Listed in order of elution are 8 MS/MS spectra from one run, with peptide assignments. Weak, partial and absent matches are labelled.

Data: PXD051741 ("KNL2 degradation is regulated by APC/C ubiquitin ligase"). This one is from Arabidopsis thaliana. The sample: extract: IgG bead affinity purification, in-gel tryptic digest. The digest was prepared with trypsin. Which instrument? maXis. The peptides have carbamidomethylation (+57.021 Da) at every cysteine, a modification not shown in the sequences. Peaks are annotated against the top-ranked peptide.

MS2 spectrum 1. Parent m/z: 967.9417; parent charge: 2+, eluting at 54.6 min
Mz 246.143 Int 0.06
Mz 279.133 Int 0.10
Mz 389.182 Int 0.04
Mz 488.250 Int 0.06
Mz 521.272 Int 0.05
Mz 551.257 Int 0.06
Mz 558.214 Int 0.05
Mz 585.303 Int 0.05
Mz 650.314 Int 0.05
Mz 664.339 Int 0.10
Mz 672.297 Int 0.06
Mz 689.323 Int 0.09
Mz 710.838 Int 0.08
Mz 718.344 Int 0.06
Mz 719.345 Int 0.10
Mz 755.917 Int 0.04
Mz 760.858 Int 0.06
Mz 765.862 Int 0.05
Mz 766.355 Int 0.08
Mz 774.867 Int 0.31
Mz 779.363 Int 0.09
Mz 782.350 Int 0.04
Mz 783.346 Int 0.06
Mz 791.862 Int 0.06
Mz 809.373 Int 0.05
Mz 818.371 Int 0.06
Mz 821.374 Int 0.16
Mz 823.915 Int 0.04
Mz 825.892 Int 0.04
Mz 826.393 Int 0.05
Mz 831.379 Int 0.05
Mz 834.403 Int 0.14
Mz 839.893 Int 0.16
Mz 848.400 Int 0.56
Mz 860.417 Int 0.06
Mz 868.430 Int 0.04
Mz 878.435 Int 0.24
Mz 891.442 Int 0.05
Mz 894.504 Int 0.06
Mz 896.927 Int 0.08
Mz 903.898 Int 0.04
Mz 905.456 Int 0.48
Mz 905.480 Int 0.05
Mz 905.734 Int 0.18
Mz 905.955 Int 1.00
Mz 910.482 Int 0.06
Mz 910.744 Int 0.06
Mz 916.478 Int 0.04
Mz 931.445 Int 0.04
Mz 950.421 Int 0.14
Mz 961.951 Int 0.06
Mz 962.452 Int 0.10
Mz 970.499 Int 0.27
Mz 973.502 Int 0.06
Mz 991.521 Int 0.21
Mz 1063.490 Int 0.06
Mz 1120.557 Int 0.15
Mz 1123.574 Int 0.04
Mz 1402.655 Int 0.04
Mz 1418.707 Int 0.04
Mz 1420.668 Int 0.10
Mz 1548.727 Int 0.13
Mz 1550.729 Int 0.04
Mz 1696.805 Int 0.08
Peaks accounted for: 585.303 y(4), 894.504 y(7)
ID: SDGCVSCFQPIVYFQK (prob. 0.60)

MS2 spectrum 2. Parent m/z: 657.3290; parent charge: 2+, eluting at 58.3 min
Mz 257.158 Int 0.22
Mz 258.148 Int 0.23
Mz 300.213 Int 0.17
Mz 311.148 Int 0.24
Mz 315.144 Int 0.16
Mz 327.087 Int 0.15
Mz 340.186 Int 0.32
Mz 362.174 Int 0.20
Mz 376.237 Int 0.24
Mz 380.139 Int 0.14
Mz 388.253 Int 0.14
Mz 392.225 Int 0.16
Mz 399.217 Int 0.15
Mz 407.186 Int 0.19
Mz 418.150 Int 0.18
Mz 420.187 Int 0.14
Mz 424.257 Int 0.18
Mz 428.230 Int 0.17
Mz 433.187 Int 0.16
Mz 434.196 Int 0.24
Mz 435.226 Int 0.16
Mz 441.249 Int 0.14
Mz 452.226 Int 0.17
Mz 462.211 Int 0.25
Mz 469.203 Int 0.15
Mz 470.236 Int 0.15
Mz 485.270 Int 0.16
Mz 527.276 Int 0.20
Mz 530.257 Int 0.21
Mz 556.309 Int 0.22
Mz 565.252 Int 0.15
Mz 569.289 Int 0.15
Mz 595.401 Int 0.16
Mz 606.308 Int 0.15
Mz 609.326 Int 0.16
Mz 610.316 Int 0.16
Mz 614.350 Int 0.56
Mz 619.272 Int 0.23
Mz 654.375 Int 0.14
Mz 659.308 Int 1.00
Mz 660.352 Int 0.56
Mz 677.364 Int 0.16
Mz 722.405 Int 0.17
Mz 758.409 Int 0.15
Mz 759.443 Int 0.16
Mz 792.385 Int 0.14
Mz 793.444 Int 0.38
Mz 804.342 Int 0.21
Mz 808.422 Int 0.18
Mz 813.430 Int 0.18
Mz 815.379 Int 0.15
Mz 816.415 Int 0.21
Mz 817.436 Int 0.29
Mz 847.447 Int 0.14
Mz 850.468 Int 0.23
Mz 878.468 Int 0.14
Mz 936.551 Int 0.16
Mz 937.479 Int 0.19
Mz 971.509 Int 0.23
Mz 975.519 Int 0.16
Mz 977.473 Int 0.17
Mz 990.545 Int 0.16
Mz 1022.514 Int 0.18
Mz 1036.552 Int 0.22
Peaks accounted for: 609.326 y(5), 722.405 y(6), 793.444 y(7), 850.468 y(8), 1036.552 y(9)
ID: YNWGALSFDIK (prob. 0.90)

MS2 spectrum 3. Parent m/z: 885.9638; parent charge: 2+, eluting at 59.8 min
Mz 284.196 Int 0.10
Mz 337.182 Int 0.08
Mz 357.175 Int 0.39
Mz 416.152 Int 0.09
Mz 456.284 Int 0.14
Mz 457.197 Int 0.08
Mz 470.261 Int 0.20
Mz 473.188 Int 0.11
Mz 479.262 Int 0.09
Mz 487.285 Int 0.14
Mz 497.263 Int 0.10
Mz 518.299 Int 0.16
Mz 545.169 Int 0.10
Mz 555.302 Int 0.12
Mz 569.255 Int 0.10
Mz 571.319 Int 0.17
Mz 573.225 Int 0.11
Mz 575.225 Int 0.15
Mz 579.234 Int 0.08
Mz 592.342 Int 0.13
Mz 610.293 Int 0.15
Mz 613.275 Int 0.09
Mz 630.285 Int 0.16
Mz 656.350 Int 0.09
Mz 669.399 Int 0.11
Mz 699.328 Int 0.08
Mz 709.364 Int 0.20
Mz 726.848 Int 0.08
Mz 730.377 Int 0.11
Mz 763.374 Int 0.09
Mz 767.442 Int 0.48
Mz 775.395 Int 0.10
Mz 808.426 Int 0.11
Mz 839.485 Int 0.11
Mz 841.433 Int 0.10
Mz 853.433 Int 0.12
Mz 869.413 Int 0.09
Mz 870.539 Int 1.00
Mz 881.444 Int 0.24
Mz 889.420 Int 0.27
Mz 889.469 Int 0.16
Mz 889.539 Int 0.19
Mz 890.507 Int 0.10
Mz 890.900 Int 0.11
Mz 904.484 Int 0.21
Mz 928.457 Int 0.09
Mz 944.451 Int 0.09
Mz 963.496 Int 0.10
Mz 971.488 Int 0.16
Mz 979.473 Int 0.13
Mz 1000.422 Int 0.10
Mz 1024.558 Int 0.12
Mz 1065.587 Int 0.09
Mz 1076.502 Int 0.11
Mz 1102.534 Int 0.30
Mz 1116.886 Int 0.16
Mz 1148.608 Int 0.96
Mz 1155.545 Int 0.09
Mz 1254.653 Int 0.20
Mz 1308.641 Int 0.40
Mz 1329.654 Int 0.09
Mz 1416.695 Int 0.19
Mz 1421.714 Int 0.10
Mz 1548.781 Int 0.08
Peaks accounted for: 284.196 b(3), 610.293 y(5), 669.399 b(7), 709.364 y(6), 808.426 y(7), 841.433 y(15)-H2O²⁺, 963.496 b(9), 971.488 y(8), 1102.534 y(9), 1329.654 y(11), 1416.695 y(12)
ID: AVIASNIMYVVGQYSR (prob. 0.90)

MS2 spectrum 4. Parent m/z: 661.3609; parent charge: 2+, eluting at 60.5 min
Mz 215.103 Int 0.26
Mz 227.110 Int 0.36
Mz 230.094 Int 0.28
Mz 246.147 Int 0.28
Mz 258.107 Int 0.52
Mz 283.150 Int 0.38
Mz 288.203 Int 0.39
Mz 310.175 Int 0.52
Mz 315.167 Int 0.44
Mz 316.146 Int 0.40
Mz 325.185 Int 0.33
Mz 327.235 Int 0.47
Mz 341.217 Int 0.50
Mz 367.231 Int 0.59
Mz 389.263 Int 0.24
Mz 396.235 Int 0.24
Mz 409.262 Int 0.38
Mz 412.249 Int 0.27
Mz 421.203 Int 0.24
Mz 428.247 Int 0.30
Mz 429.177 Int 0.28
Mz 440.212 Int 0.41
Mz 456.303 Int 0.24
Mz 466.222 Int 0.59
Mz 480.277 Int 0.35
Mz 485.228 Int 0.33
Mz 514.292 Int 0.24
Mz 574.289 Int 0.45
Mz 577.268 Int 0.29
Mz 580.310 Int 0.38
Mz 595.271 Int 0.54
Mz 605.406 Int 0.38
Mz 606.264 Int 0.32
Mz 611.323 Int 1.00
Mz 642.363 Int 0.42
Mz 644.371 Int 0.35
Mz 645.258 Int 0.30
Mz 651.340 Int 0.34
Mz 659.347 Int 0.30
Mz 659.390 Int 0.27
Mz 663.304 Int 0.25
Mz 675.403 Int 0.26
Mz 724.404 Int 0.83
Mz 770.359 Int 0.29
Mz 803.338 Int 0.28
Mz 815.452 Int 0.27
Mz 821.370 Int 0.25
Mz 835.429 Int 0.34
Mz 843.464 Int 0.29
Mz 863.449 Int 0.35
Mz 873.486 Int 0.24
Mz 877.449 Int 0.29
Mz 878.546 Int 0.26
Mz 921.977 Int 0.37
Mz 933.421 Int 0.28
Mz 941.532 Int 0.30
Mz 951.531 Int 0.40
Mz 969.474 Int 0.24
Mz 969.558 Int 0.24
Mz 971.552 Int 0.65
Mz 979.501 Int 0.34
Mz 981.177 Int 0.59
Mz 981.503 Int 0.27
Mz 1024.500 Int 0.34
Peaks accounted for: 258.107 b(3), 310.175 y(2), 480.277 y(4), 580.310 b(6)-H2O, 611.323 y(5), 724.404 y(6), 951.531 y(8)
ID: EGAINLLMAVYK (prob. 0.99)

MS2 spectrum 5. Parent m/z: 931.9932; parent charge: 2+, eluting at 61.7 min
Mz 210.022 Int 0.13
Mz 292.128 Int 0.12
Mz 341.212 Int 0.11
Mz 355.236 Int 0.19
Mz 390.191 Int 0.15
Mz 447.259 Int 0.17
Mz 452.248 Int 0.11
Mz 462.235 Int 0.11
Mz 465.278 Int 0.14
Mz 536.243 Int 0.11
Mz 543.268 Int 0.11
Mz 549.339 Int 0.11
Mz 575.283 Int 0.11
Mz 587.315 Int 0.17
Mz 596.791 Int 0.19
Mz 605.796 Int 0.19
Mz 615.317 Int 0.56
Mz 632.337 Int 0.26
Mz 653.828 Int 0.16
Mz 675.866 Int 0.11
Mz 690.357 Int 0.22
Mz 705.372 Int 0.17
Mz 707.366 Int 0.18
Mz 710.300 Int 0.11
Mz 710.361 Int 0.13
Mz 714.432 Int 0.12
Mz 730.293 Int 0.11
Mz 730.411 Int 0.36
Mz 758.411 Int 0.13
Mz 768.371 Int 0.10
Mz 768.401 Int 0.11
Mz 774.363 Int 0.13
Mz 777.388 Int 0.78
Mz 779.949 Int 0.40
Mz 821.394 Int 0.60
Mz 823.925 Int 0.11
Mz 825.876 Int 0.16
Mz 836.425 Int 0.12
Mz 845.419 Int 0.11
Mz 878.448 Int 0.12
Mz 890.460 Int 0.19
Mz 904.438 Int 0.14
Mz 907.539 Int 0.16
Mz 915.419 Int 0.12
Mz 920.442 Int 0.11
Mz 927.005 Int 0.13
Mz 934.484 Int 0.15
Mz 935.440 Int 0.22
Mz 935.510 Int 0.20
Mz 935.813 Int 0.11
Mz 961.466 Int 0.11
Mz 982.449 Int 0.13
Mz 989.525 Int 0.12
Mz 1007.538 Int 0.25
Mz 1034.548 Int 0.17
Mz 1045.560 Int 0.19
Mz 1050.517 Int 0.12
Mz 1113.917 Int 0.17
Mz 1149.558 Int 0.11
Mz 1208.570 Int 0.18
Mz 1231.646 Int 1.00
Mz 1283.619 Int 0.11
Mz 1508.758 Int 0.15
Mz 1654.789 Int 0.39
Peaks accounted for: 355.236 b(4), 452.248 b(5)-NH3, 462.235 ALNY internal, 615.317 b(6)-NH3, 632.337 b(6), 821.394 y(6), 1231.646 y(10), 1508.758 y(12)
ID: AVALNYPTLVPAYWER (prob. 0.60)

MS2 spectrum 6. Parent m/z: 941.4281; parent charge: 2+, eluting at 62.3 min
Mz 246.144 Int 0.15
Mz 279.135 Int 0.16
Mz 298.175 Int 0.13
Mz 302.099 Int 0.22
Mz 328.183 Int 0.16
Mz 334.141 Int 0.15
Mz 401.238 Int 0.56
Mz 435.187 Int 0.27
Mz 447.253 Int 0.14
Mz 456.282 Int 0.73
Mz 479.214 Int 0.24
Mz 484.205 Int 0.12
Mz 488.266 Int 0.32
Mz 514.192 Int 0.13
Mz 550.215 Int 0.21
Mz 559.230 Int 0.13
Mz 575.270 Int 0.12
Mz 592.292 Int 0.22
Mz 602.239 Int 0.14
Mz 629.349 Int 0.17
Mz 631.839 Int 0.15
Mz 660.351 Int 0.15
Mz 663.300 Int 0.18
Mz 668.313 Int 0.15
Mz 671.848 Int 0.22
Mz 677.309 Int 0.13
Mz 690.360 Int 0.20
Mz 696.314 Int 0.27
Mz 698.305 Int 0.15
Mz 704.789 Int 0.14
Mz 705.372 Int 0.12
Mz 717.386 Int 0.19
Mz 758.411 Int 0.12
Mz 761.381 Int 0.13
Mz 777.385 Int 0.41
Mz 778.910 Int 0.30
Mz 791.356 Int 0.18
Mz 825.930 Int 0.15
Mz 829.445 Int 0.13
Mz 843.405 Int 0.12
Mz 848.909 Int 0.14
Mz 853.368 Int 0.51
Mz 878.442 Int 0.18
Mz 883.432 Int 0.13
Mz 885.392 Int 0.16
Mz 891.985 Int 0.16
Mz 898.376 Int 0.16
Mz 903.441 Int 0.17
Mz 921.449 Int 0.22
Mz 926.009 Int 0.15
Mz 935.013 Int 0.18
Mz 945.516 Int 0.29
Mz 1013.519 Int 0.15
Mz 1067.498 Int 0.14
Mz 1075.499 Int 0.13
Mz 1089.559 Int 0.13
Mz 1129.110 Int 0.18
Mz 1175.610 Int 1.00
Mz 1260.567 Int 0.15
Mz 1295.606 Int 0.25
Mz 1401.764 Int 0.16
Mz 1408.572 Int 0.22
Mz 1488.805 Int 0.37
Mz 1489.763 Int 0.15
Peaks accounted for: 246.144 y(2), 334.141 b(3), 435.187 b(4), 456.282 y(4), 550.215 b(5), 663.300 b(6), 761.381 y(7), 791.356 b(8), 1408.572 b(14)-H2O
ID: DFATDIGADSQM[Oxidation]GTPLIN (prob. 0.90)

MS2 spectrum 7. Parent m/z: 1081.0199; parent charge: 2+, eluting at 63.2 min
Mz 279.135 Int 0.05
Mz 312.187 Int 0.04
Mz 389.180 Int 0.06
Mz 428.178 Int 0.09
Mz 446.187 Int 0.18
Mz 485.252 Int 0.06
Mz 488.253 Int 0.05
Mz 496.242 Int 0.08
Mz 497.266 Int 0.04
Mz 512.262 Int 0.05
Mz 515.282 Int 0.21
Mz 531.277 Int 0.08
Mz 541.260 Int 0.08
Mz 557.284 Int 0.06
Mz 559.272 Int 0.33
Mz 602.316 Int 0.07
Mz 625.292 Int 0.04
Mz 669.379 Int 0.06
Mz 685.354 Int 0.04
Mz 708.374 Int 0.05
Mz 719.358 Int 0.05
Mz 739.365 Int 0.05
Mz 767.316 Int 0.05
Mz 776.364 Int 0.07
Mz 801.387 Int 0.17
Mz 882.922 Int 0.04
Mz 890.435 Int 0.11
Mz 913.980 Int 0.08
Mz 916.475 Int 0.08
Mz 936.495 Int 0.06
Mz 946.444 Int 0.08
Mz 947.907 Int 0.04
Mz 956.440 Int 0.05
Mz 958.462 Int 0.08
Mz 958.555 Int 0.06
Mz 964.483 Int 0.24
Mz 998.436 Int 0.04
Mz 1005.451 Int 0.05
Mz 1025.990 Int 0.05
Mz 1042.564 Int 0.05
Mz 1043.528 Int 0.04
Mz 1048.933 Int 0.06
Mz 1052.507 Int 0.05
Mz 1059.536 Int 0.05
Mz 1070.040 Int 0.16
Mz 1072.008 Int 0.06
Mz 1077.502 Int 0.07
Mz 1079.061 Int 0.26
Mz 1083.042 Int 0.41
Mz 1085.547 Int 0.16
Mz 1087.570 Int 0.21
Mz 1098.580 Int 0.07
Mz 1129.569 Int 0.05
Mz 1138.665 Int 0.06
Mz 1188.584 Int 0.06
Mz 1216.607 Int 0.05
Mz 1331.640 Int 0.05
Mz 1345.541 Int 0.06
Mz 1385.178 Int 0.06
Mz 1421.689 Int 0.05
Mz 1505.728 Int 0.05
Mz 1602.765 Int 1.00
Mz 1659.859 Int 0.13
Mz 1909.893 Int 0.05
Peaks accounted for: 428.178 b(5)-H2O, 446.187 b(5), 485.252 y(3), 531.277 a(6), 541.260 b(6)-H2O, 559.272 b(6), 946.444 y(7), 956.440 b(10)-H2O, 1059.536 y(8), 1072.008 parent-H2O²⁺, 1505.728 y(12), 1602.765 y(13)
ID: EGTSAIPGFNQIQFEGFYR (prob. 0.90)

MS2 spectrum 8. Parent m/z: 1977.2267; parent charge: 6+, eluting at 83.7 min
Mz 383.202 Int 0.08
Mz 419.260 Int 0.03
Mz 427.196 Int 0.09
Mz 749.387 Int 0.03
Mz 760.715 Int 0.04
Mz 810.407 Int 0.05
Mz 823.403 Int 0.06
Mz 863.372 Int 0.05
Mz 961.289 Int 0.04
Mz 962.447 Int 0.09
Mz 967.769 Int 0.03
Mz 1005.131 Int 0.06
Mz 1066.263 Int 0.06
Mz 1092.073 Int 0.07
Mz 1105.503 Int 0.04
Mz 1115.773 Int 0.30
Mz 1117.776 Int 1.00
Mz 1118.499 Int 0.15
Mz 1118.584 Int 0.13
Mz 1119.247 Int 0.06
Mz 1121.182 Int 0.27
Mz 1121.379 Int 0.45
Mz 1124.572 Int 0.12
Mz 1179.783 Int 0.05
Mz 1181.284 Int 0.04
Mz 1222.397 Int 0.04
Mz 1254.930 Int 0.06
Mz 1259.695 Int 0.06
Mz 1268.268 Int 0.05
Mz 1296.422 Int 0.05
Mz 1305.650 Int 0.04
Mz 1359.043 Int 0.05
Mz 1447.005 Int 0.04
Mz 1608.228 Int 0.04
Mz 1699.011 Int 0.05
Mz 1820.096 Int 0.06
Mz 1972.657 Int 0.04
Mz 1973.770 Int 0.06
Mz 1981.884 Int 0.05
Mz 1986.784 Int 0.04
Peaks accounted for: no assignments
ID: no confident match